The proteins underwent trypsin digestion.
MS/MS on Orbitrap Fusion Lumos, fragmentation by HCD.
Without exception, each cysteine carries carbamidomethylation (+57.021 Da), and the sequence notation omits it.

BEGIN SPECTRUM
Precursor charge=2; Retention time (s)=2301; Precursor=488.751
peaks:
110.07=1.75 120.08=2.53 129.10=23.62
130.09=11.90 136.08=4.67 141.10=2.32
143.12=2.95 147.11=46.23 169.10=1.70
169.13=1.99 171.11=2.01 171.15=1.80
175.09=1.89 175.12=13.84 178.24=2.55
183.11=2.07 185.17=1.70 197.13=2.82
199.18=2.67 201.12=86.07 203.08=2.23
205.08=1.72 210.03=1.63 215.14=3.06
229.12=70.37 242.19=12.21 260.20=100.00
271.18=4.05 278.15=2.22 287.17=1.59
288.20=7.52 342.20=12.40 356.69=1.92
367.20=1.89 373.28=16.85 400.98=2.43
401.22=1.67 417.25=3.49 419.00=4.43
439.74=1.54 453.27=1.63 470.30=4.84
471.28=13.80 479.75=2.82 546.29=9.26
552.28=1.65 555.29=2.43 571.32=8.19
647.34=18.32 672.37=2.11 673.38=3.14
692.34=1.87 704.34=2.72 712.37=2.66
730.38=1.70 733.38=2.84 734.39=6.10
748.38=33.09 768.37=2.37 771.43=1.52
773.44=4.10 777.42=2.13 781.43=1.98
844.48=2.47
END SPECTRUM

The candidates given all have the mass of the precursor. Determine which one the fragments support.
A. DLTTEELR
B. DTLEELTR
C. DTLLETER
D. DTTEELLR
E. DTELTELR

Final answer: A, DLTTEELR.

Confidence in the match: very strong
Fragment ions: y1 (175.12) | int. LT-H2O (197.13) | a2 (201.12) | int. LT (215.14) | b2 (229.12) | y2-NH3 (271.18) | y2 (288.20) | y3 (417.25) | y4 (546.29) | y5 (647.34) | y6-H2O (730.38) | y6 (748.38)